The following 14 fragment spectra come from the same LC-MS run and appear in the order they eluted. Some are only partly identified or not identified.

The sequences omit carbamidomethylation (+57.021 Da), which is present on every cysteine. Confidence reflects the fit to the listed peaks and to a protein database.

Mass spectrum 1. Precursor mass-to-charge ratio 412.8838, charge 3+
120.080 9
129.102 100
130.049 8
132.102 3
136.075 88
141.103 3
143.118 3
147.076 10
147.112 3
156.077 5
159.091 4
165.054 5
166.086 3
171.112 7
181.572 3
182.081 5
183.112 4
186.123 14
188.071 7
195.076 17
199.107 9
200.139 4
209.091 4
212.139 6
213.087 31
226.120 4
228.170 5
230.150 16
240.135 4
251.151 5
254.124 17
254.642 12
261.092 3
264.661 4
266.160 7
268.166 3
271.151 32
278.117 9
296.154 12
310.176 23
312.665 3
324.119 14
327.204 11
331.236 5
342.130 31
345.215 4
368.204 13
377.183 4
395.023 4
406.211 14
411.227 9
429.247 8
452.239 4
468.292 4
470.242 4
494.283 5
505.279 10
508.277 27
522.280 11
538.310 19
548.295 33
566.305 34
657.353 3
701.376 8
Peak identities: y1+ +Y (182.08); y2+ +K (310.18); y3+ +T (411.23); y4+ +P (508.28); y4++ (254.64); b2+ +NR (271.15); b3+ +P (368.20); b5+ +PT (566.31); y2-NH3++ (147.08); b2-NH3+ (254.12); b5-H2O+ (548.30); a5+ (538.31); internal-PTK (327.20); Y immonium (136.08)
Peptide call: NRPPTYPTKY
Match probability: 0.99

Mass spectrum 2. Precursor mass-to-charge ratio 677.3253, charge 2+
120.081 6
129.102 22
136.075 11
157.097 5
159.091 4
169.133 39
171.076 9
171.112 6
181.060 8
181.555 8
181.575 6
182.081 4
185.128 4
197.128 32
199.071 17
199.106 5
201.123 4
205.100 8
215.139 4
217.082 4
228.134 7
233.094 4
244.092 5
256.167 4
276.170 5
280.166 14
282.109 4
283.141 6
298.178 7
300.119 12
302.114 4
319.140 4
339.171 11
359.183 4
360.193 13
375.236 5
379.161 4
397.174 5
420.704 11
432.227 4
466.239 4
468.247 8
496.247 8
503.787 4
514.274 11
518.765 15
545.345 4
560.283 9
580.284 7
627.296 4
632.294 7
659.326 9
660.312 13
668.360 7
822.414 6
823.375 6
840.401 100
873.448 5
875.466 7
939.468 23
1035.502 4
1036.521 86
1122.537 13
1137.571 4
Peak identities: y1+ +Y (182.08); y4+ +AGR (466.24); y5+ +N (580.28); y6++ +P (339.17); y7+ +Y (840.40); y7++ (420.70); y8+ +V (939.47); y9+ +P (1036.52); y9++ (518.77); y10+ +T (1137.57); b2+ +ES (217.08); y6-NH3+ (660.31); y7-NH3+ (823.38); y10-H2O++ (560.28); b2-H2O+ (199.07); b3-H2O+ (300.12); b4-H2O+ (397.17); internal-PV-CO (169.13); internal-TP-CO (171.11); internal-PV (197.13); internal-TP (199.11); internal-TPV-H2O (280.17); internal-PNA (283.14); internal-TPV (298.18); internal-PVY (360.19); Y immonium (136.08)
Peptide call: ESTPVYPNAGRY
Match probability: 0.99

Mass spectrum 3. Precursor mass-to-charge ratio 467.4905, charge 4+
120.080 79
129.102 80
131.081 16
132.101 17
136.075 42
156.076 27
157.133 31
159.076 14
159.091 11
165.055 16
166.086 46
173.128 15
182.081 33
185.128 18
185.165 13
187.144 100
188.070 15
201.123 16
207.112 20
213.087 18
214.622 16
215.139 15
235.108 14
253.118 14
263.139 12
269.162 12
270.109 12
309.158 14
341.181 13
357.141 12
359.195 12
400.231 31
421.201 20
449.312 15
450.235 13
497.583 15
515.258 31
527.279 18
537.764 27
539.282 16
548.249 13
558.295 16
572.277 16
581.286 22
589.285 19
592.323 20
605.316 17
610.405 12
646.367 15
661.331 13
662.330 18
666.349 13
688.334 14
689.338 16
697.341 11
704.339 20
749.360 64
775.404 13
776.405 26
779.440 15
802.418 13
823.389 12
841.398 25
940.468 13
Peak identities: y1+ +F (166.09); y2+ +S (253.12); y6+ (704.34); y7+ +H (841.40); y7++ (421.20); y8+ +V (940.47); y9++ +I (527.28); y11++ +GV (605.32); b2+ +TI (215.14); b4+ +SG (359.20); y2-H2O+ (235.11); y7-H2O+ (823.39); y13-H2O++ (697.34); b4-H2O+ (341.18); a2+ (187.14); internal-GPD (270.11); internal-SGPD (357.14); F immonium (120.08)
Peptide call: TISGPDSGVIVHKDAHSF
Match probability: 0.99

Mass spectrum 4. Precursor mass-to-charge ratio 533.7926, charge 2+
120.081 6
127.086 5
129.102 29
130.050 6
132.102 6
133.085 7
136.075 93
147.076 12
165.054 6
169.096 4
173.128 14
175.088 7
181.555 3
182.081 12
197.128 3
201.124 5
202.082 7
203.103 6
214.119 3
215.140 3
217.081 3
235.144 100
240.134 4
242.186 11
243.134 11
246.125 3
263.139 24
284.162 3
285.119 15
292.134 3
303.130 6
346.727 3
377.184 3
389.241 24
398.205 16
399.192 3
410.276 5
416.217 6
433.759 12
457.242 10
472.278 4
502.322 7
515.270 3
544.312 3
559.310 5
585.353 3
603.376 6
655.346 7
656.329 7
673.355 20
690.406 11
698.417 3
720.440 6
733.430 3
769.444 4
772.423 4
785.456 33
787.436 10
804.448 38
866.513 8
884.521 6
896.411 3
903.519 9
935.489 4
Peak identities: y1+ +L (132.10); y3+ +KE (389.24); y4+ +L (502.32); y5+ +T (603.38); y6+ +S (690.41); y7+ +N (804.45); y8+ +V (903.52); b2+ +YV (263.14); b3+ +N (377.18); b8+ (935.49); y2-H2O+ (243.13); a2+ (235.14); internal-TL-H2O (197.13); internal-NS (202.08); internal-VN (214.12); internal-TL (215.14); internal-LK (242.19); internal-NST-H2O (285.12); internal-NST (303.13); internal-NSTL (416.22); internal-TLKE (472.28); Y immonium (136.08)
Peptide call: YVNSTLKEL
Match probability: 0.99

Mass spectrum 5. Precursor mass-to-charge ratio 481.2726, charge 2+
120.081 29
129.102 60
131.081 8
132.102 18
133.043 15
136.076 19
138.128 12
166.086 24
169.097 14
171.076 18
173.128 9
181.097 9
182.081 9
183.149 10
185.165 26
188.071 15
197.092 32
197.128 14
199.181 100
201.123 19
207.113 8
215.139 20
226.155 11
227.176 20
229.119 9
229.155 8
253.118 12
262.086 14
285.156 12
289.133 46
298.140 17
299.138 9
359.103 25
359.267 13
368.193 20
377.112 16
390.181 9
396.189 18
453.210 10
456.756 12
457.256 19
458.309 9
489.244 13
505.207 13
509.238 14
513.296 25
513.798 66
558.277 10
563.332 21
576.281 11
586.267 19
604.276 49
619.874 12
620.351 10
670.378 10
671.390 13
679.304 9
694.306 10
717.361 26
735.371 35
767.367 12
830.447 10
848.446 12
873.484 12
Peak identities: y1+ +L (132.10); y3+ +KV (359.27); y5+ +TC (620.35); y6+ +D (735.37); y6++ (368.19); y7+ +L (848.45); b2+ +LL (227.18); b7+ (830.45); y6-H2O+ (717.36); a2+ (199.18); internal-DTC-H2O (359.10); internal-DTC (377.11); internal-TCK (390.18); internal-DTCK (505.21); C(cam) immonium (133.04)
Peptide call: LLDTCKVL
Match probability: 0.75
Other candidates: LLDCTVKI (confidence 0.10)

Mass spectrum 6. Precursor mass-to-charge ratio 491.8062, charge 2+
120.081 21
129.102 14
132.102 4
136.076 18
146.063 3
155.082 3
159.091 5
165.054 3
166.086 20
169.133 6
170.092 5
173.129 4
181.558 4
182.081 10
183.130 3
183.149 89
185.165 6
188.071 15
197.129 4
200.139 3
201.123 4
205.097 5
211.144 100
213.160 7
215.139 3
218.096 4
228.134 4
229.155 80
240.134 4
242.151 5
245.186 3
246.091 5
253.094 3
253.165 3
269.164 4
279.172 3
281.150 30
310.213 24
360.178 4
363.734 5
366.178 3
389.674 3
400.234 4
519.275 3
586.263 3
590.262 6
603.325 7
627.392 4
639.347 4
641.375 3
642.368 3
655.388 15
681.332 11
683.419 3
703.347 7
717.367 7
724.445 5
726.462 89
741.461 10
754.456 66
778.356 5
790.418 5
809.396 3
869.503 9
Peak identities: y1+ +L (132.10); y2+ +P (229.16); y7+ (741.46); b2+ +IQ (242.15); b6+ (655.39); b7+ +V (754.46); y2-H2O+ (211.14); y3-H2O+ (310.21); a6+ (627.39); a7+ (726.46)
Peptide call: IQIRGSVPL
Match probability: 0.60

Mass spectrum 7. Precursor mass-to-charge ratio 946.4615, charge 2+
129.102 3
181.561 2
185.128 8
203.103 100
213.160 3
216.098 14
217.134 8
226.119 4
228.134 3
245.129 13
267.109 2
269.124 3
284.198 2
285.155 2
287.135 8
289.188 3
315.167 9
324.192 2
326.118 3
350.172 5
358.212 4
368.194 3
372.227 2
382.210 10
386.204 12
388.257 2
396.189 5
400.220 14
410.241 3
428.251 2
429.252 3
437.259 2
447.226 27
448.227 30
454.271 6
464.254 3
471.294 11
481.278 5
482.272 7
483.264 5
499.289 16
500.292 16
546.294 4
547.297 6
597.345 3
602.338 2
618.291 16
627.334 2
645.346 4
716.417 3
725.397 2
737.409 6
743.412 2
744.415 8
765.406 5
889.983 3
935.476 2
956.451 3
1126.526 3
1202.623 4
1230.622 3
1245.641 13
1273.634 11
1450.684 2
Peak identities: no ion series assigned
Peptide call: unknown

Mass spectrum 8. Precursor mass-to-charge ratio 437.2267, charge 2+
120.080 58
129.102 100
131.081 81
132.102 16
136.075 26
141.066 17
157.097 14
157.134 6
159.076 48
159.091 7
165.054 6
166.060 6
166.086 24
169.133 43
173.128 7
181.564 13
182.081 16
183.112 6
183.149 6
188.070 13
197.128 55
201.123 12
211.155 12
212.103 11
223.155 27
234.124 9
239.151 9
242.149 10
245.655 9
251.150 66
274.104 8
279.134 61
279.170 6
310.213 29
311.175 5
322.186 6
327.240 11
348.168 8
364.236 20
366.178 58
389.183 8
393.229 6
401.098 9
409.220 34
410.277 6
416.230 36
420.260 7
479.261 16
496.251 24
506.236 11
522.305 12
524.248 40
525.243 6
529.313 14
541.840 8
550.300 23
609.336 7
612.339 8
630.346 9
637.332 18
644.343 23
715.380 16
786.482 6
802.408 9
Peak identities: y1+ +F (166.09); y2+ +I (279.17); y3+ +H (416.23); y4+ +L (529.31); y5+ +D (644.34); y6+ +A (715.38); y7+ +S (802.41); b2+ +AS (159.08); b2-H2O+ (141.07); b3-H2O+ (212.10); a2+ (131.08); internal-SAD (274.10); internal-LHI (364.24); internal-DLH (366.18); internal-DLHI (479.26); F immonium (120.08)
Peptide call: ASADLHIF
Match probability: 0.99

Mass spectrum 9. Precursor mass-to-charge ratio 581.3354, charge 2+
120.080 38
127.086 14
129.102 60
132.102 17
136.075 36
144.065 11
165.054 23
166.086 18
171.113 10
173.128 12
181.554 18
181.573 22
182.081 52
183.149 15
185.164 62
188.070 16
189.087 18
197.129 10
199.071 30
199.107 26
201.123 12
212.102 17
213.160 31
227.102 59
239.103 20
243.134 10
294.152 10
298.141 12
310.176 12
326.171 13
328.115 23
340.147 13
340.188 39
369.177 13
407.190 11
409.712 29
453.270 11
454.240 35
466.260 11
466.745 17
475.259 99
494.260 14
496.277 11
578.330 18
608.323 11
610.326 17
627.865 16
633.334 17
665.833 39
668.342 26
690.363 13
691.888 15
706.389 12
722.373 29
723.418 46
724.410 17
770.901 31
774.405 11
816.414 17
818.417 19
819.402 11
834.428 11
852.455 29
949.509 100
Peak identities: y1+ +L (132.10); y4+ +HGQ (454.24); y6+ +GV (610.33); y7+ +L (723.42); y8+ +E (852.46); y9+ +P (949.51); y9++ (475.26); b2+ +VL (213.16); y2-NH3+ (243.13); y7-NH3+ (706.39); y9-NH3++ (466.75); a2+ (185.16); internal-LPE (340.19); internal-LPEL (453.27); internal-PELGV (496.28); internal-PELGVH (633.33)
Peptide call: VLPELGVHGQL
Match probability: 0.98

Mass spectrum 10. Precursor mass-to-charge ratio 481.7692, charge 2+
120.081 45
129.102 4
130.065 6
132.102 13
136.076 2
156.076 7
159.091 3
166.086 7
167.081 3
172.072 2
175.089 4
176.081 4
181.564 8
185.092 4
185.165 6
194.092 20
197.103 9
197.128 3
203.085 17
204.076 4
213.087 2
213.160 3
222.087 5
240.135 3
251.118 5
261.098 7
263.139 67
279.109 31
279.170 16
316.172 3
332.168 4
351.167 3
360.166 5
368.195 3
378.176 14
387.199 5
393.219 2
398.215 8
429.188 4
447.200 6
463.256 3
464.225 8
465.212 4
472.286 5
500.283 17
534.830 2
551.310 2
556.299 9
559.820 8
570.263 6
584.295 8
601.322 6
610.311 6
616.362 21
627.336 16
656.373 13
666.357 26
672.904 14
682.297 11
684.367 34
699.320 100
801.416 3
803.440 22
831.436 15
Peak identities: y1+ +L (132.10); y2+ +F (279.17); y4+ +PS (463.26); b3+ +TRE (387.20); b4+ +L (500.28); b6+ +PS (684.37); b7+ +F (831.44); b6-H2O+ (666.36); a4+ (472.29); a6+ (656.37); a7+ (803.44); F immonium (120.08)
Peptide call: TRELPSFL
Match probability: 0.65

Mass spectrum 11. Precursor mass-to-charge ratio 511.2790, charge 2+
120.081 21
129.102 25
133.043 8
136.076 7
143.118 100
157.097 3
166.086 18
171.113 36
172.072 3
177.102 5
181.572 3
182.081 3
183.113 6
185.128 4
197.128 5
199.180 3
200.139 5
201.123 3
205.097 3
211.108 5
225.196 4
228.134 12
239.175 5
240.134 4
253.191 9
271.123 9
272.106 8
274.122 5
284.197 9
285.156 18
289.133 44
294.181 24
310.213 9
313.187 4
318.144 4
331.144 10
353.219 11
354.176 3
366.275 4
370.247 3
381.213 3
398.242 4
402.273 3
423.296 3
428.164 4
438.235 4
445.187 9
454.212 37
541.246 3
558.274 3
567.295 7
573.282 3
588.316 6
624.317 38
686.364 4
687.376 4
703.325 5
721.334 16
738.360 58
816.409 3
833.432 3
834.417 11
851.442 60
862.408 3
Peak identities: y1+ +F (166.09); y2+ +K (294.18); y3+ +C (454.21); y4+ +L (567.30); y5+ +G (624.32); y6+ +N (738.36); y7+ +L (851.44); b2+ +GI (171.11); b3+ +L (284.20); b4+ +N (398.24); y6-NH3+ (721.33); y7-NH3+ (834.42); b4-NH3+ (381.21); b5-NH3+ (438.24); a2+ (143.12); a4+ (370.25); internal-NG (172.07); internal-LN-CO (200.14); internal-LN (228.13); internal-LC (274.12); internal-LNG (285.16); internal-CK (289.13); internal-GLC (331.14); internal-NGLC (445.19); F immonium (120.08); C(cam) immonium (133.04)
Peptide call: GILNGLCKF
Match probability: 0.99

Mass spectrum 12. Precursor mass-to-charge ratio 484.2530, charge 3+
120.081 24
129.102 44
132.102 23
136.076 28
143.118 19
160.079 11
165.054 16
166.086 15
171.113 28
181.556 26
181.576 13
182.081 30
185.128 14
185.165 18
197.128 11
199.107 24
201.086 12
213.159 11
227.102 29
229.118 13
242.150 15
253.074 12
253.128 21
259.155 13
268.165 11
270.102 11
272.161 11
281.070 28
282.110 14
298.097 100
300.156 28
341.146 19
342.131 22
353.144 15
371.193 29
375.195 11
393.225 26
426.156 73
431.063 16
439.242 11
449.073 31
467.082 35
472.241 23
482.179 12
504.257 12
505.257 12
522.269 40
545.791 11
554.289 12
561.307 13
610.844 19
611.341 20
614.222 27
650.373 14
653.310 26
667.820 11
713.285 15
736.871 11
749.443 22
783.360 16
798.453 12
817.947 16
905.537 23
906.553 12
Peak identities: no ion series assigned
Peptide call: no reliable match

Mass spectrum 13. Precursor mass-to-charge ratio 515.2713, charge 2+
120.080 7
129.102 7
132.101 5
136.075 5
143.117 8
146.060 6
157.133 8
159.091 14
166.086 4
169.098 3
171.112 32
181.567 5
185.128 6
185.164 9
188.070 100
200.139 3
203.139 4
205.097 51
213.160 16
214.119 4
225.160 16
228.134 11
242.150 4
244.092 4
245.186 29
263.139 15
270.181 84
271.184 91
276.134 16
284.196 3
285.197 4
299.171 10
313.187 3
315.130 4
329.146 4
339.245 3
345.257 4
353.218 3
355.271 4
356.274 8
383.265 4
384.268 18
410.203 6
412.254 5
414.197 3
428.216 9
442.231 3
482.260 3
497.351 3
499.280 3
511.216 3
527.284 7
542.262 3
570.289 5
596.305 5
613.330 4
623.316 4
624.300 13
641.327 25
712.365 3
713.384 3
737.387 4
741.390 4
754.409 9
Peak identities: y1+ +W (205.10); y2+ +A (276.13); b2+ +LA (185.13); b3+ +G (242.15); b4+ +A (313.19); b5+ +D (428.22); b6+ +V (527.28); b7+ +N (641.33); b8+ +L (754.41); b5-H2O+ (410.20); b7-H2O+ (623.32); b7-NH3+ (624.30); b8-NH3+ (737.39); a2+ (157.13); a7+ (613.33); internal-GAD (244.09); internal-NLA (299.17); internal-AGAD (315.13); internal-DVN (329.15); internal-DVNL (442.23); W immonium (159.09)
Peptide call: LAGADVNLAW
Match probability: 0.99

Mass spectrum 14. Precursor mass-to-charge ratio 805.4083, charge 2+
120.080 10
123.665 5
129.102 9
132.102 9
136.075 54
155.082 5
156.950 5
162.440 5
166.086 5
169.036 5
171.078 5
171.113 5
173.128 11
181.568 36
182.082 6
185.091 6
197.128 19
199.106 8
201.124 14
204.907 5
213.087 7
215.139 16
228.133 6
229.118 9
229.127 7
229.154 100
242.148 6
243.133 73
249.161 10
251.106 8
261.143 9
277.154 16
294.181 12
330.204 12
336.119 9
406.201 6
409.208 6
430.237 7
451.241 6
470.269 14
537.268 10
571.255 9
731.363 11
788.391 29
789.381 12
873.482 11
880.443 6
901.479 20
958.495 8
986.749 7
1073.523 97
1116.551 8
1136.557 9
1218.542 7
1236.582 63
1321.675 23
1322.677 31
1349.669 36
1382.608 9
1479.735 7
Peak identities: y1+ +L (132.10); y2+ +E (261.14); b4+ (470.27); b7+ +SSS (731.36); b8+ +G (788.39); b9+ +L (901.48); b9++ (451.24); b10+ +G (958.50); b11+ +D (1073.52); b11++ (537.27); b12+ +Y (1236.58); b13+ +L (1349.67); y2-H2O+ (243.13); a9+ (873.48); a13+ (1321.68); internal-GL (171.11); internal-GLG (228.13); internal-YL-CO (249.16); internal-YL (277.15); internal-GDY (336.12); Y immonium (136.08); a13+ isotope (1322.68)
Peptide call: VRVDSSSGLGDYLEL
Match probability: 0.99

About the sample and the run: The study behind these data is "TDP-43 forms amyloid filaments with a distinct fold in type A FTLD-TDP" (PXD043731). Biological source: Homo sapiens. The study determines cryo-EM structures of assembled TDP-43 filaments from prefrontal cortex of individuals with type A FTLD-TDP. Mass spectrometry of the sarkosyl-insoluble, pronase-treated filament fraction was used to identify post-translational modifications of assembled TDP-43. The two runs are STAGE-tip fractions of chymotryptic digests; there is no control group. The sample was digested using chymotrypsin. Data were collected with HCD fragmentation on Orbitrap Eclipse.